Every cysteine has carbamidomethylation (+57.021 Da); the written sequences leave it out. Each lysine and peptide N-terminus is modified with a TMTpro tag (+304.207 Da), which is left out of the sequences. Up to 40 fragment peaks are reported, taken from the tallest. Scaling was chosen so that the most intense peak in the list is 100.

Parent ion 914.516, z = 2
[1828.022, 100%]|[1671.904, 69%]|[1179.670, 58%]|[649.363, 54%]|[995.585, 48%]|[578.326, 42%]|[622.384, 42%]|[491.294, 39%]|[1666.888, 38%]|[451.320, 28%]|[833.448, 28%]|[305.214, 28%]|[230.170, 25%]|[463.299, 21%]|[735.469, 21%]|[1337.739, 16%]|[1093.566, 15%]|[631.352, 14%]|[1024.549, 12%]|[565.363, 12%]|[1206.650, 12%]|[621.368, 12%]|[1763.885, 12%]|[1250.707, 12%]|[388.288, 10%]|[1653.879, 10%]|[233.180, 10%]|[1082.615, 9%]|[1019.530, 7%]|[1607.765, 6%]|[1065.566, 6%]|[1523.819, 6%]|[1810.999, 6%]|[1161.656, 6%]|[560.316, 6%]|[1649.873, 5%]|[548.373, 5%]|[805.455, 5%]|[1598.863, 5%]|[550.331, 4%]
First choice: WSAPSPYLGNK - firm
Modified residues: only the fixed ones; Bond coverage: 9 of 10; Precursor neutral mass: 1827.017 Da; Specificity: one end was not made by the enzyme; Stretches of unproven order: P6-Y7
Annotation: 451.320 is y1+, 565.363 is y2+, 622.384 is y3+, 735.469 is y4+, 995.585 is y6+, 1082.615 is y7+, 1179.670 is y8+, 1250.707 is y9+, 1337.739 is y10+, 491.294 is b1+, 578.326 is b2+, 649.363 is b3+, 833.448 is b5+, 1093.566 is b7+, 1206.650 is b8+, 1161.656 is y8-H2O+, 560.316 is b2-H2O+, 631.352 is b3-H2O+, 463.299 is a1+, 550.331 is a2+, 621.368 is a3+, 805.455 is a5+, 1065.566 is a7+, 1828.022 is p+, 305.214 is intact tag

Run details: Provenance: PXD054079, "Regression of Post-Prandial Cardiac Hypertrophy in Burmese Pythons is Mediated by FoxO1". Sample organism: Python bivittatus. Experimental condition: material: heart ventricle tissue; mixed: pooled feeding timepoints (TMT multiplex). Digestion enzyme: trypsin. Instrument | Q Exactive HF-X. Note that fragments of known charge are reported as if singly charged.